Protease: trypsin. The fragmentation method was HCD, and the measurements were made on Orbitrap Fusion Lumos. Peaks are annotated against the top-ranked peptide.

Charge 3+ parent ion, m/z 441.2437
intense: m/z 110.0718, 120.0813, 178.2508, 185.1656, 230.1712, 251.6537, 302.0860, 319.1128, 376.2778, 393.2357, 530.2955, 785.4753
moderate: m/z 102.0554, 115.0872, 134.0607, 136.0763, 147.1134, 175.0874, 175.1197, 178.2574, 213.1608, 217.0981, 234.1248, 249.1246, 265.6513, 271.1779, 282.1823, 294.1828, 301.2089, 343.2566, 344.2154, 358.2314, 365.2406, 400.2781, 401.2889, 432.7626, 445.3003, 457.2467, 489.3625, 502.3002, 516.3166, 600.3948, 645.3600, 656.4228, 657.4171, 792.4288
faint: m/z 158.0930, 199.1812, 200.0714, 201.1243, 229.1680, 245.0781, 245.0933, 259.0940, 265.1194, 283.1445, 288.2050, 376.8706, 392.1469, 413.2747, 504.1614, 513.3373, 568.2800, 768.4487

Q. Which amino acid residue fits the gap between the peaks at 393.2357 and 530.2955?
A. The difference is 137.0598, which corresponds to histidine (H), residue mass 137.0589.

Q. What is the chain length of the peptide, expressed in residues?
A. 8 residues in total.

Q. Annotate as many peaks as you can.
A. 175.1197 (y1 +R) | 288.2050 (y2 +I) | 401.2889 (y3 +L) | 516.3166 (y4 +D) | 645.3600 (y5 +E) | 792.4288 (y6 +F) | 393.2357 (b1 +(+229.16)-Y) | 530.2955 (b2 +H) | 265.6513 (b2^2) | 158.0930 (y1-NH3) | 271.1779 (y2-NH3) | 365.2406 (a1) | 502.3002 (a2) | 392.1469 (int(FED)) | 102.0554 (imm. E) | 110.0718 (imm. H) | 120.0813 (imm. F) | 136.0763 (imm. Y) | 230.1712 (intact tag)

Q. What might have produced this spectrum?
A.
1. (+229.16)-YHFEDLIR, probability 99%

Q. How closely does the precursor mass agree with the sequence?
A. Theory gives m/z 441.2416; the error is then +4.8 ppm.